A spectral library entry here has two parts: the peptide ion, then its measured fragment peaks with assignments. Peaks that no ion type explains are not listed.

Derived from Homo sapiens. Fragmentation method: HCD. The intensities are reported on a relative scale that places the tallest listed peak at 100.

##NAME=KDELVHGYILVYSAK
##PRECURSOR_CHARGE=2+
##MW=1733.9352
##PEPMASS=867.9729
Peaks
102.05/7.2 = E immonium
110.07/55.9 = H immonium
129.10/100.0 = y1-H2O
130.09/29.4 = y1-NH3
136.08/69.0 = Y immonium
147.11/67.7 = y1
195.09/5.7 = internal HG
200.14/8.3 = y2-H2O
201.12/8.4 = y2-NH3
213.16/7.4 = internal LV
215.14/6.4 = internal EL-CO
218.15/34.9 = y2
225.12/5.7 = internal EL-H2O
226.12/24.9 = b2-H2O
227.10/9.9 = b2-NH3
243.13/10.5 = internal EL
244.13/29.0 = b2
305.18/58.1 = y3
350.22/5.7 = internal LVH
355.16/8.6 = b3-H2O
373.17/9.2 = b3
458.26/9.9 = a4
468.25/65.5 = y4
471.74/10.2 = b8++
486.26/19.8 = b4
528.27/10.4 = b9++
557.32/22.9 = a5
567.31/26.5 = y5
575.81/19.8 = y10++
584.82/28.7 = b10++
585.32/61.7 = b5
634.35/9.9 = b11++
680.39/7.5 = y6
694.38/9.7 = a6
722.39/32.9 = b6
746.40/8.4 = y13++
779.40/8.1 = b7
859.45/20.4 = precursor-NH3++
1013.56/58.2 = y9
1055.55/22.5 = b9
1150.62/58.3 = y10
1168.64/30.3 = b10
1249.68/19.9 = y11
1250.68/20.4 = b11-NH3
1267.69/23.5 = b11
1430.74/8.4 = b12
1431.75/8.6 = b12 isotope
Confidence: 99%

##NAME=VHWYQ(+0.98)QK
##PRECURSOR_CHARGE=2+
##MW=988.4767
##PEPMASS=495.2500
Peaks
110.07/23.2 = H immonium
129.10/25.5 = y1-H2O
130.09/6.7 = y1-NH3
136.08/6.4 = Y immonium
147.11/6.8 = y1
209.14/19.2 = a2
237.14/97.3 = b2
258.15/6.4 = y2-NH3
275.17/3.9 = y2
423.22/5.2 = b3
567.29/11.5 = y4
753.36/100.0 = y5
Confidence: 85%
Lower-ranked matches: VHWYQQ(+0.98)K, probability 10%